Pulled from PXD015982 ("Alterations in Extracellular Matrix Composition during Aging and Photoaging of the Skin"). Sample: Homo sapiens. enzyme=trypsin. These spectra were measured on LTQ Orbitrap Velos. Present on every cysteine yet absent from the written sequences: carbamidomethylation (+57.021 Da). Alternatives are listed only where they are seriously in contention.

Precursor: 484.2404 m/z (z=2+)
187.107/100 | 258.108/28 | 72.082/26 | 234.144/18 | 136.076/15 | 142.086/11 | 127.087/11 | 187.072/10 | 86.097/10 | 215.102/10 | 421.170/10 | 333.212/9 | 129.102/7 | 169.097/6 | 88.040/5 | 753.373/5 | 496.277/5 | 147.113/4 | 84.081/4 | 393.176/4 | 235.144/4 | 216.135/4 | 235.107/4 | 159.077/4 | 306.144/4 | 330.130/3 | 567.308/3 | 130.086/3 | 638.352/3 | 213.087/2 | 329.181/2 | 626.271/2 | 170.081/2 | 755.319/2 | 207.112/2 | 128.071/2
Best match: DVDAAYVSK
Estimated confidence: 99%
Modifications: none | Chemical formula: C42H66N10O16 | Matched intensity: 83% | Source protein: Keratin, type II cytoskeletal 1b (KRT77, Q7Z794) | Protein positions: 274-282 | Protein's organism: Homo sapiens
Fragment assignments: 187.107 -> a2 | 258.108 -> internal DAA | 72.082 -> immonium V | 234.144 -> y2 | 136.076 -> immonium Y | 187.072 -> internal DA | 215.102 -> b2 | 421.170 -> internal DAAY | 333.212 -> y3 | 129.102 -> y1-H2O | 88.040 -> a1 | 753.373 -> y7 | 496.277 -> y4 | 147.113 -> y1 | 84.081 -> immonium K-NH3 | 216.135 -> y2-H2O | 235.107 -> internal AY | 159.077 -> internal DA-CO | 306.144 -> internal AAY | 330.130 -> b3 | 567.308 -> y5 | 130.086 -> y1-NH3 | 638.352 -> y6 | 207.112 -> internal AY-CO